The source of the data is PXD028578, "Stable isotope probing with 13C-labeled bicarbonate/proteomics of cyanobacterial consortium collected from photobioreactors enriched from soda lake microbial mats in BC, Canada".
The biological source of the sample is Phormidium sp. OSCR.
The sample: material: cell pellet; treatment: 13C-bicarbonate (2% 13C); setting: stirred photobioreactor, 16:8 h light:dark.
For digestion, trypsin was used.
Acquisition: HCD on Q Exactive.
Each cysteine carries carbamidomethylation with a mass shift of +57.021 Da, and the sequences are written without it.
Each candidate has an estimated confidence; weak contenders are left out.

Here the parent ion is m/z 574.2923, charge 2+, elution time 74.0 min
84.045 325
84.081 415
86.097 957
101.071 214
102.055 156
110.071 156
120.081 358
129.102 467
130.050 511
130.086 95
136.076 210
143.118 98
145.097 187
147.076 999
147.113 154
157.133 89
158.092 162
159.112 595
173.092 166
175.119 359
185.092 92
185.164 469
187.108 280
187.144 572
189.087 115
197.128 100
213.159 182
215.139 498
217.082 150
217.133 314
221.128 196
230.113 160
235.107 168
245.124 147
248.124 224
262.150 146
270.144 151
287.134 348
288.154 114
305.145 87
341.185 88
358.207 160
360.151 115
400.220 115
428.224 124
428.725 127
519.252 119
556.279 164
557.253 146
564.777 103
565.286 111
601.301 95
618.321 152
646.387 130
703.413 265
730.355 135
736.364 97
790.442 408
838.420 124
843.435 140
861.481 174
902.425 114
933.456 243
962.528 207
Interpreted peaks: 84.045 (immonium E-H2O); 84.081 (immonium K-NH3); 86.097 (immonium L/I); 101.071 (immonium Q); 102.055 (immonium E); 130.050 (y1-NH3); 147.076 (y1); 230.113 (y2-H2O); 248.124 (y2); 287.134 (y3-H2O); 305.145 (y3); 358.207 (a3); 400.220 (y4-H2O); 565.286 (p-H2O 2+); 730.355 (b6); 843.435 (b7)
Leading candidate: KEQCLALGTQ
Reliability: medium